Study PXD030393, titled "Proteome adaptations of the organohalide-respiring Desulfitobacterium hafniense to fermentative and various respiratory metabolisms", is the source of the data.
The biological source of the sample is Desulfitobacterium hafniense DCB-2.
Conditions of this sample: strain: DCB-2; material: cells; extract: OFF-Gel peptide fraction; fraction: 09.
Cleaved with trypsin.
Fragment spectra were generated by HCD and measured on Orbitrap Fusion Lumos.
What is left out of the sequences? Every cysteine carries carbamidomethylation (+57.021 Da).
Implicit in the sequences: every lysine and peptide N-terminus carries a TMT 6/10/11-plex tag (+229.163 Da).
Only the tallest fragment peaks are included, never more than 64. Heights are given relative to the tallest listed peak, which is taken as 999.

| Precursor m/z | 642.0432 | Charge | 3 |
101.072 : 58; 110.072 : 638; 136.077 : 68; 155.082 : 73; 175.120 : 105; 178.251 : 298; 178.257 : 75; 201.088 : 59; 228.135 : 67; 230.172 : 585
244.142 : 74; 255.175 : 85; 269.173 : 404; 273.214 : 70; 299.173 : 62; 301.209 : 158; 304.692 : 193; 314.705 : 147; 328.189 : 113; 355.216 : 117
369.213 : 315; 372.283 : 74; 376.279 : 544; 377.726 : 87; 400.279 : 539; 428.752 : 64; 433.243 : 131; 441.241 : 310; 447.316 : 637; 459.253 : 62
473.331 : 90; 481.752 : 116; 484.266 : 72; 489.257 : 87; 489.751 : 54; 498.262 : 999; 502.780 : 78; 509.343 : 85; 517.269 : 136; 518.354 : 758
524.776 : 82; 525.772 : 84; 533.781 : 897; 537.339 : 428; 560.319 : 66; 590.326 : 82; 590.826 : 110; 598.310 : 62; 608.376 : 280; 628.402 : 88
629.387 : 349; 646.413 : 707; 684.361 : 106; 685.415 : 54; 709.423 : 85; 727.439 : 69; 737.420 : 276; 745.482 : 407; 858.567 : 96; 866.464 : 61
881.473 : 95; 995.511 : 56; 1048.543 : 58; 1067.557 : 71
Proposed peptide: none found